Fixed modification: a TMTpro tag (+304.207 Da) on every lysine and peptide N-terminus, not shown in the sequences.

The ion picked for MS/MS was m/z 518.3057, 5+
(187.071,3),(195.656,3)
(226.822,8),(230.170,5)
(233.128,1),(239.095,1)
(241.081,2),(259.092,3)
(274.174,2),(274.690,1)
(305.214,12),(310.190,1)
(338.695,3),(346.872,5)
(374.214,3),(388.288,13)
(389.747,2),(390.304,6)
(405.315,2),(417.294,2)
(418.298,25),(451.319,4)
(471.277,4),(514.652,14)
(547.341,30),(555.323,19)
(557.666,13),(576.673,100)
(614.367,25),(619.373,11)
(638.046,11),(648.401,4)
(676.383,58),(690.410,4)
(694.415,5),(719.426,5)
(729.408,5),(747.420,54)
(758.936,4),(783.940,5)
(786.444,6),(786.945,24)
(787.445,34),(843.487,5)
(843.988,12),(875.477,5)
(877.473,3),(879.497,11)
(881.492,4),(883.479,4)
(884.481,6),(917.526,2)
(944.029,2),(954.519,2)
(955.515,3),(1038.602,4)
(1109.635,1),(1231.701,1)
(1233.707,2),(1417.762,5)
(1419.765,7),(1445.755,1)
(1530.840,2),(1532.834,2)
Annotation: y1 +K (451.319); y4^2 +NGR (389.747); y5^2 +Y (471.277); y6 +P (1038.602); y6^3 (346.872); y7 +A (1109.635); y7^2 (555.323); y8^3 +K (514.652); y9^3 +E (557.666); y10^3 +G (576.673); y11^3 +L (614.367); y12^3 +A (638.046); b1 +I (418.298); b2 +E (547.341); b3 +E (676.383); b4 +A (747.420); b6 +LG (917.526); b4-18 (729.408); a1 (390.304); a4 (719.426); int. GE (187.071); int. EE-18 (241.081); int. EE (259.092); int. GEK (619.373); int. GEKA (690.410); intact tag (305.214)
Top hit: IEEALGEKAPYNGRK
Estimated confidence: high, 99%
Mods: only the fixed ones
Molecular formula: C97[13C]21H194N24[15N]6O33
Calculated monoisotopic mass: 2586.4951 Da
Error: -1.2 ppm
Neutral mass: 2586.492 Da
Order not shown by the fragments: N12-R14

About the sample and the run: The protease here was trypsin. Measurements were performed with Orbitrap Fusion Lumos as the instrument.